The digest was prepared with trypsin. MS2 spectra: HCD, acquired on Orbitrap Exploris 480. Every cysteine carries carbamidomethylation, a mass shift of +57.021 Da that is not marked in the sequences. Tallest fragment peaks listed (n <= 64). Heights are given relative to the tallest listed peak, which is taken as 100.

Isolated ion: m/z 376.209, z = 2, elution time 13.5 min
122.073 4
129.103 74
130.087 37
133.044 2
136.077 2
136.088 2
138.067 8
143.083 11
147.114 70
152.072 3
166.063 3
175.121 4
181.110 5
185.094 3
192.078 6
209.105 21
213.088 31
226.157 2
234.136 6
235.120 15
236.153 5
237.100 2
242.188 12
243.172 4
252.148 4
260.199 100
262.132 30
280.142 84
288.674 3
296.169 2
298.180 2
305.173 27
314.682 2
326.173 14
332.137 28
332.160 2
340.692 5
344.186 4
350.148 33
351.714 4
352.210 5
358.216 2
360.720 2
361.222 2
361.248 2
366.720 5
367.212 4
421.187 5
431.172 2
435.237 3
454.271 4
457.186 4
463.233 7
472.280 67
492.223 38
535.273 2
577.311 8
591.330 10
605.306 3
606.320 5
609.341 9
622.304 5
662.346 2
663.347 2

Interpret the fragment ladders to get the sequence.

The precursor's neutral mass is 750.403 Da, given m/z 376.209 and charge 2+.

y ladder from the C-terminus, baseline water + proton = 19.018:
y1 147.114: +128.096 = K
y2 260.199: +113.085 = L/I
y4 472.280: +212.081 = a gap, perhaps D + P
y5 609.341: +137.061 = H
Delta (MH+ - last y): 142.07 = possibly A + A

b series (read from the N-terminus; start 1.007, a proton):
b2 143.083: +142.076 = possibly A + A
b3 280.142: +137.059 = H
b5 492.223: +212.081 = a gap, perhaps D + P
b6 605.306: +113.083 = L/I
From the last b ion to the whole peptide (MH+, less water): 128.09 = K

What the steps support is (142.076 Da)H(212.081 Da)LK; they leave the rest open. L stands for leucine or isoleucine, which have the same mass.

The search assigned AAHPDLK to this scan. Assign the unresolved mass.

AA accounts for the 142.076 gap (calc. 142.074).
PD accounts for the 212.081 gap (calc. 212.080).
Its calculated mass is 750.402 Da, and the precursor gives 750.403.

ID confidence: 0.98
Fragment matches: 260.199 [y2], 280.142 [b3], 129.103 [y1-H2O], 147.114 [y1], 472.280 [y4], 492.223 [b5], 130.087 [y1-NH3], 350.148 [internal-HPD], 213.088 [internal-PD], 262.132 [b3-H2O], 305.173 [y5++], 209.105 [internal-AH], 235.120 [internal-HP], 326.173 [internal-PDL], 242.188 [y2-H2O], 143.083 [b2], 591.330 [y5-H2O], 609.341 [y5], 577.311 [a6], 463.233 [internal-HPDL], 181.110 [internal-AH-CO], 340.692 [y6++], 421.187 [internal-AHPD], 243.172 [y2-NH3], 454.271 [y4-H2O], 252.148 [a3], 605.306 [b6], 185.094 [internal-PD-CO], 296.169 [y5-H2O++], 663.347 [y6-NH3]